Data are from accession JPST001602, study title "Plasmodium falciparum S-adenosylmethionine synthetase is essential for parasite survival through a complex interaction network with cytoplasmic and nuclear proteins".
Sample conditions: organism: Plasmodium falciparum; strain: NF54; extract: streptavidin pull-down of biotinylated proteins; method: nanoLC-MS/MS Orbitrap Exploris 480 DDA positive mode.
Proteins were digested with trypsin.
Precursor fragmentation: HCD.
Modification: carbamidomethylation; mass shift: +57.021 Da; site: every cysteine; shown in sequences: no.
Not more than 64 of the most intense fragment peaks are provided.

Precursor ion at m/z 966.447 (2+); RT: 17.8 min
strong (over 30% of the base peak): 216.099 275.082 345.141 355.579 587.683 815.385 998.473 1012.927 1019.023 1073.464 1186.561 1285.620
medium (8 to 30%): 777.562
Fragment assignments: 815.39 y7; 1073.46 y9; 1186.56 y10; 1285.62 y11; 216.10 b2; 345.14 b3
Candidates:
  SQESSQVIEEEHVESSK, probable
PTMs: none
Molecular formula: C78H126N22O35
Calculated mass: 1930.8756 Da
Backbone bonds with an ion: 6 of 16
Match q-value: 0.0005